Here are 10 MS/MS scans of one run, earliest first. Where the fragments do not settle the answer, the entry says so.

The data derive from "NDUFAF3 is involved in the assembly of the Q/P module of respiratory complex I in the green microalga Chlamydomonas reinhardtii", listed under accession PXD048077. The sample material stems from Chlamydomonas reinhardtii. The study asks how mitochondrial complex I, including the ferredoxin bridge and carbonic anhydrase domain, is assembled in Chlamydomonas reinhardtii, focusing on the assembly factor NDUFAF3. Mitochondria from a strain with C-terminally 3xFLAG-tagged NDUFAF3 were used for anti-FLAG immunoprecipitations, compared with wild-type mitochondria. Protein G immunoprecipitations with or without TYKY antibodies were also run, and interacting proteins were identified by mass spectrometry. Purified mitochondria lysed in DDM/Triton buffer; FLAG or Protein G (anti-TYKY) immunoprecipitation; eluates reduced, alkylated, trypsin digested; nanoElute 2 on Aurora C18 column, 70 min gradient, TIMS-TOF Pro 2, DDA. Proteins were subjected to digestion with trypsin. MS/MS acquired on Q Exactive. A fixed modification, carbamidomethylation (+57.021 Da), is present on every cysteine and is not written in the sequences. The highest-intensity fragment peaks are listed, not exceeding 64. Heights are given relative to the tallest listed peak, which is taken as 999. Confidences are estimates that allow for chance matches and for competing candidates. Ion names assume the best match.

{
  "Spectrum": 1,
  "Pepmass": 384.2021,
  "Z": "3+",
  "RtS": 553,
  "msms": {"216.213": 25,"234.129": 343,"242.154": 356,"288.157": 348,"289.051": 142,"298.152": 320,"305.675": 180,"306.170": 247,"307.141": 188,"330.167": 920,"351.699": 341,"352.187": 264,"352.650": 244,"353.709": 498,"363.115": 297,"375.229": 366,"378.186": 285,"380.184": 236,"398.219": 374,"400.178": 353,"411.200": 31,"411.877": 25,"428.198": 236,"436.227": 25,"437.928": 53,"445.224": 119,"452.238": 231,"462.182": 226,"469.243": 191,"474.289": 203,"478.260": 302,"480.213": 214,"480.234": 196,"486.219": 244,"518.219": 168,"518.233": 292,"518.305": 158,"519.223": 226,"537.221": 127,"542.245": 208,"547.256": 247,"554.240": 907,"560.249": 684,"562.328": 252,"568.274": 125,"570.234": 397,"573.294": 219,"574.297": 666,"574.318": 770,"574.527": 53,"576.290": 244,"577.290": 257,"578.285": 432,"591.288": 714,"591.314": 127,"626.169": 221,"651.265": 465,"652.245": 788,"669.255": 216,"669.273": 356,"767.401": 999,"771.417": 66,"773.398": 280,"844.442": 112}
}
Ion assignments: y_2+ +CK at 307.141 | y_3+ +A at 378.186 | y_5+ +PV at 574.297 | b_4+ at 480.234 | b_5+ +P at 577.290 | b_7+ +PV at 773.398 | b_8+ +A at 844.442 | b_5-NH3+ at 560.249 | a_4+ at 452.238
Top hit: HRGEPPVACK (70%)

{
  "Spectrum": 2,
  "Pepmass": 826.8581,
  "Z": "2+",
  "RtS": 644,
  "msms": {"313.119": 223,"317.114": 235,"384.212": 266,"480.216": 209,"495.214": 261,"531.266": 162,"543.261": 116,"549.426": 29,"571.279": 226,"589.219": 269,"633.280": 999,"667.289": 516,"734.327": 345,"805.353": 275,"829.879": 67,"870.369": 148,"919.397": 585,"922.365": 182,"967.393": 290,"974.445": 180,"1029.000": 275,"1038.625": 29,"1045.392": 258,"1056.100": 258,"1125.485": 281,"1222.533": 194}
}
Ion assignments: y_5+ at 633.280 | y_6+ +T at 734.327 | y_11+ at 1222.533 | b_10+ at 919.397 | y_13-NH3++ at 667.289
Top hit: TNSAGVSACATPSNCR (90%)
Mass error: -1.6 ppm

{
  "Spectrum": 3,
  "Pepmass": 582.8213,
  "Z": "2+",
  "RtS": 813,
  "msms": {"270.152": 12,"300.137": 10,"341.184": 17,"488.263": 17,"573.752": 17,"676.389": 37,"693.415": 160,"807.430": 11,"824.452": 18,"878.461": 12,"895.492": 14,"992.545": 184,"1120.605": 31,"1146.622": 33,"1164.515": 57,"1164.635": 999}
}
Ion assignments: y_6+ at 693.415 | y_7+ +M at 824.452 | y_8+ +A at 895.492 | y_9+ +P at 992.545 | b_4+ at 341.184 | y_6-NH3+ at 676.389 | y_7-NH3+ at 807.430 | y_8-NH3+ at 878.461 | y_9-NH3++ at 488.263 | p+ at 1164.635 | internal PAM at 300.137
Top hit: ATPAMPPARPR (90%)
Mass error: +4.0 ppm
Protein's organism: Chlamydomonas reinhardtii

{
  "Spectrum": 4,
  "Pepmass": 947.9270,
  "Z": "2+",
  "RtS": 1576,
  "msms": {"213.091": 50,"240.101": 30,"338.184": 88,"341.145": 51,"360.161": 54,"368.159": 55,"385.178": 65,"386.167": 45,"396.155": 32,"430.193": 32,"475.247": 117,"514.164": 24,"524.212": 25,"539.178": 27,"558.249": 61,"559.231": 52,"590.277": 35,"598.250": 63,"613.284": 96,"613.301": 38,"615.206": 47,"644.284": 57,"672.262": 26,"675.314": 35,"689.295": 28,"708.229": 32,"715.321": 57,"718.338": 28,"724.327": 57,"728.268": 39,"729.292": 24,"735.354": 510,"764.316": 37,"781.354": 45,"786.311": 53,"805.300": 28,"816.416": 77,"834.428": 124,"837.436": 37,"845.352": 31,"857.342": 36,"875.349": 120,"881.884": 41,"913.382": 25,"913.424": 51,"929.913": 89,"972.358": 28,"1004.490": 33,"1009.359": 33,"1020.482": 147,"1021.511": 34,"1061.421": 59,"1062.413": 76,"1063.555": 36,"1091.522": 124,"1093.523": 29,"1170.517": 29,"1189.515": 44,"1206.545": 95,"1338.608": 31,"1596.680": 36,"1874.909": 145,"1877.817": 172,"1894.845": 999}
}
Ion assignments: y_2+ +YR at 338.184 | y_3+ +H at 475.247 | y_5+ +PY at 735.354 | y_6+ +V at 834.428 | y_8+ +AD at 1020.482 | y_9+ +A at 1091.522 | y_10+ +D at 1206.545 | b_4+ at 430.193 | b_5+ +Q at 558.249 | b_6+ +M at 689.295 | b_8+ +DA at 875.349 | b_10+ +AD at 1061.421 | y_5-NH3+ at 718.338 | y_10-NH3+ at 1189.515 | y_12-H2O++ at 724.327 | b_6-NH3+ at 672.262 | b_7-H2O+ at 786.311 | b_8-H2O+ at 857.342 | p+ at 1894.845 | internal QEQ at 386.167
Top hit: ATQEQMDAADVPYHYR (99%)
Mass error: +4.2 ppm
Protein's organism: Chlamydomonas reinhardtii

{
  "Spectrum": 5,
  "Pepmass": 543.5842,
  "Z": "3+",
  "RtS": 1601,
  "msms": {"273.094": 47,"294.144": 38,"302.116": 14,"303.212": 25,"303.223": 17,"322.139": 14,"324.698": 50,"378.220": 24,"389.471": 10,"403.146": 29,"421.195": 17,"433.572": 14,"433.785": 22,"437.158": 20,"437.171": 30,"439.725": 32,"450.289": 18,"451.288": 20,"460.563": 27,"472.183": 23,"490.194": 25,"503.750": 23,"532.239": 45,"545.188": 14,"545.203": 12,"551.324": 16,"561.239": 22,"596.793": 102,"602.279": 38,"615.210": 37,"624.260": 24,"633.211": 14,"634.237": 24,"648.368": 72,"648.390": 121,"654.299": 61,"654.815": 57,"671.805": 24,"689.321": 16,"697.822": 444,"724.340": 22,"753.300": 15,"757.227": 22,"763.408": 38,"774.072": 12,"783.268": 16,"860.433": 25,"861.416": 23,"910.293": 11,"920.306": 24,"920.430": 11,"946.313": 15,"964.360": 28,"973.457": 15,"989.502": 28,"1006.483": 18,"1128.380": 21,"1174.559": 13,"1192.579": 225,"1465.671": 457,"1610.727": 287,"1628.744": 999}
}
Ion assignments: y_2+ +KR at 303.212 | y_3+ +F at 450.289 | y_4+ +T at 551.324 | y_5+ +P at 648.390 | y_5++ at 324.698 | y_6+ +D at 763.408 | y_8+ +EN at 1006.483 | y_8++ at 503.750 | y_9+ +W at 1192.579 | y_9++ at 596.793 | y_10++ +D at 654.299 | y_11++ +S at 697.822 | y_12+ +A at 1465.671 | b_3+ +YAS at 322.139 | b_4+ +D at 437.171 | y_7-NH3+ at 860.433 | y_9-H2O+ at 1174.559 | y_12-H2O++ at 724.340 | a_3+ at 294.144 | p+ at 1628.744 | internal DW at 302.116 | internal DWEN at 545.203
Top hit: YASDWENDPTFKR (99%)
Mass error: +2.5 ppm
Protein's organism: Chlamydomonas reinhardtii

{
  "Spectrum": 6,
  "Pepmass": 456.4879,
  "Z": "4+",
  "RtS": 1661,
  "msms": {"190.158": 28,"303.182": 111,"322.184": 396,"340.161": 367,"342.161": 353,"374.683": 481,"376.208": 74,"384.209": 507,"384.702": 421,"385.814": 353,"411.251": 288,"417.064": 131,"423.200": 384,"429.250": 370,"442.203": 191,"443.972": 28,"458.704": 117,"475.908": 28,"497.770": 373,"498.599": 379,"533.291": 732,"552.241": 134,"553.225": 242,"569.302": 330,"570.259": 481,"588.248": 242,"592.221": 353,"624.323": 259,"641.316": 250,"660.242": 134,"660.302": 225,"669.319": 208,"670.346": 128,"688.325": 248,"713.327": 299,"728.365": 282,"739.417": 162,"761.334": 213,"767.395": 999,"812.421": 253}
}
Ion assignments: y_2+ +QR at 303.182 | y_4+ +VM at 533.291 | y_5+ +H at 670.346 | y_6+ +P at 767.395 | y_6++ at 384.209 | y_8++ +NL at 497.770 | b_4-NH3+ at 442.203 | b_5-H2O+ at 570.259 | b_6-H2O+ at 669.319
Top hit: ENSKEVAANLPHVMQR (90%)
Mass error: +3.8 ppm
Protein's organism: Chlamydomonas reinhardtii

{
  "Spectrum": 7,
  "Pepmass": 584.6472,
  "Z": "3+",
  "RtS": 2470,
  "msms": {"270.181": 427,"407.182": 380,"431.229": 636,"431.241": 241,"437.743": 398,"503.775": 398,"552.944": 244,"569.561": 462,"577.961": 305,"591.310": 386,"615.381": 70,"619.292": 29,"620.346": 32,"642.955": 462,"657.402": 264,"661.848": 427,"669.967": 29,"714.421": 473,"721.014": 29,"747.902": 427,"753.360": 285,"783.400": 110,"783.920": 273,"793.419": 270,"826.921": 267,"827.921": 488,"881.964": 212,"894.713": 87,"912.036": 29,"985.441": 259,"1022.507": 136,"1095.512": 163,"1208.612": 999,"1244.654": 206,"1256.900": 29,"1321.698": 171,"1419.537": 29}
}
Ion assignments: y_3+ +QQR at 431.241 | y_5+ +IL at 657.402 | y_6+ +G at 714.421 | y_11+ at 1244.654 | y_13++ +IH at 747.902 | y_14++ +A at 783.400 | y_15++ +S at 826.921 | b_11+ at 1095.512 | b_12+ +I at 1208.612 | b_13+ +L at 1321.698
Top hit: VSAIHAGLECGILQQR (99%)
Mass error: +2.8 ppm
Protein's organism: Chlamydomonas reinhardtii

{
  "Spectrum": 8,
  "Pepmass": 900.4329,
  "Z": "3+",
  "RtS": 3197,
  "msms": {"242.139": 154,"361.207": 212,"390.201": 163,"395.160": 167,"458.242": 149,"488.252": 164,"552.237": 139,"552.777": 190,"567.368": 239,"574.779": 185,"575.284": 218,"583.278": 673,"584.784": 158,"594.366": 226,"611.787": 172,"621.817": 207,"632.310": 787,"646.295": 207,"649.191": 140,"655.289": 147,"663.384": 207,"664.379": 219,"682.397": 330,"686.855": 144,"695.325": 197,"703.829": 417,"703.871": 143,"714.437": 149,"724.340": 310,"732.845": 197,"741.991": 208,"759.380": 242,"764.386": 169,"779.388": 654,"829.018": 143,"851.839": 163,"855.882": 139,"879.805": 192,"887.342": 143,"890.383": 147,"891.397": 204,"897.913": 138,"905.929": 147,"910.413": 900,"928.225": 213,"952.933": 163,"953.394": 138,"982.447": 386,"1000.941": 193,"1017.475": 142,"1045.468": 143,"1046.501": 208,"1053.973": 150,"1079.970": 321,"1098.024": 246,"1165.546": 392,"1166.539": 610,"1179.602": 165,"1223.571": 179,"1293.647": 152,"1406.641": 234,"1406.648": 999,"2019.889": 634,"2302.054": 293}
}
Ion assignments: y_6+ at 488.252 | y_7+ +S at 575.284 | y_8+ +G at 632.310 | y_9+ +F at 779.388 | y_9++ at 390.201 | y_10+ +M at 910.413 | y_13+ +PSA at 1165.546 | y_13++ at 583.278 | y_14++ +G at 611.787 | y_15++ +S at 655.289 | y_16+ +P at 1406.648 | y_16++ at 703.829 | y_27+ at 2302.054 | b_6+ at 594.366 | b_13+ at 1179.602 | b_15+ +GG at 1293.647 | y_15-H2O++ at 646.295 | y_16-NH3++ at 695.325 | y_24-H2O++ at 1000.941 | b_7-H2O+ at 663.384 | b_7-NH3+ at 664.379
Top hit: LLGNPVSPSGAEGGGPSGPSAMFGSGAGAGR (90%)
Mass error: -0.0 ppm
Protein's organism: Chlamydomonas reinhardtii

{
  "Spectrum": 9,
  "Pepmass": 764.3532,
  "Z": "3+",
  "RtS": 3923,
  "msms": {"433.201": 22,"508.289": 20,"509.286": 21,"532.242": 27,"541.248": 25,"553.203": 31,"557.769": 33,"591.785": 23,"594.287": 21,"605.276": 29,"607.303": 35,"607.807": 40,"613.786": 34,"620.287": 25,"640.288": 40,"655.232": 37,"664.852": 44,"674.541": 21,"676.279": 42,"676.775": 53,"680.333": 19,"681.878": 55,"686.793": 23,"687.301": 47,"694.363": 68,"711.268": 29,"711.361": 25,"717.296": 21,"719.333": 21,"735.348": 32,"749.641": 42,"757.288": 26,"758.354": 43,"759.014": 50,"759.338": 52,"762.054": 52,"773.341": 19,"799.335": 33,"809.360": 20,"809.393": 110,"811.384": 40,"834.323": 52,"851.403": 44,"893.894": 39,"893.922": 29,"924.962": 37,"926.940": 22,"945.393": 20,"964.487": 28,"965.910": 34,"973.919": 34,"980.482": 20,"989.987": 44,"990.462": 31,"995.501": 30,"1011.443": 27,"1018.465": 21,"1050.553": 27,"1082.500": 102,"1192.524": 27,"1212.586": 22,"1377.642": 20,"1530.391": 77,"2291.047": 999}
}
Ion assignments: y_4+ at 508.289 | y_5+ +W at 694.363 | y_6+ +D at 809.393 | y_8+ +CL at 1082.500 | y_13++ at 851.403 | b_9++ at 541.248 | b_10++ +Q at 605.276 | b_13++ +CLD at 799.335 | b_15++ +WY at 973.919 | b_9-H2O++ at 532.242 | b_10-NH3+ at 1192.524 | b_11-H2O++ at 676.279 | b_11-NH3++ at 676.775 | p-H2O+++ at 758.354 | p+ at 2291.047
Top hit: SPEEFKEYAQCLDWYGLR (90%)
Mass error: +0.6 ppm
Protein's organism: Chlamydomonas reinhardtii

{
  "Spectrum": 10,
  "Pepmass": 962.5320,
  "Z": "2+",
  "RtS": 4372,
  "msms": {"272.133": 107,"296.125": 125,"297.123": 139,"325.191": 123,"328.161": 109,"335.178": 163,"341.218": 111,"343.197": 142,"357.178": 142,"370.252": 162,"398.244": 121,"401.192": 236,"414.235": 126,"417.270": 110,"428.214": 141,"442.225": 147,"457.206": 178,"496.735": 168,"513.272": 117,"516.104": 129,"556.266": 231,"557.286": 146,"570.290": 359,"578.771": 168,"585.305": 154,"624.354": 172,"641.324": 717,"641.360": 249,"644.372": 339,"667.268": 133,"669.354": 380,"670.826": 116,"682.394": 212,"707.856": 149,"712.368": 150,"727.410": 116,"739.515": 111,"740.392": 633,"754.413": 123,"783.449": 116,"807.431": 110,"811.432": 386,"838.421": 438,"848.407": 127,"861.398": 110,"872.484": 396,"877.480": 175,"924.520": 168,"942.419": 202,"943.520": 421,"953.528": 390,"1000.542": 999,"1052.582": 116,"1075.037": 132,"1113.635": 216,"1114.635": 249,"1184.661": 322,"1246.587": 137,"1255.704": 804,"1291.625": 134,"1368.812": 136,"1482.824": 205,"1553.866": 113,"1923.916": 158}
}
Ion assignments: y_5+ at 644.372 | y_7+ +LD at 872.484 | y_8+ +A at 943.520 | y_9+ +G at 1000.542 | y_10+ +L at 1113.635 | y_11+ +A at 1184.661 | y_12+ +A at 1255.704 | y_15+ +GGI at 1482.824 | y_16+ +A at 1553.866 | y_18++ +AE at 877.480 | b_5+ at 442.225 | b_7+ +GG at 556.266 | b_8+ +I at 669.354 | b_9+ +A at 740.392 | b_10+ +A at 811.432 | b_11+ +L at 924.520 | b_13+ +GA at 1052.582 | y_4-H2O+ at 513.272 | a_5+ at 414.235 | a_8+ at 641.360 | p-H2O++ at 953.528 | internal LDQ at 357.178 | y_10+ M+1 at 1114.635
Top hit: AVAEAGGIAALGALDLDQLR (99%)
Mass error: +3.6 ppm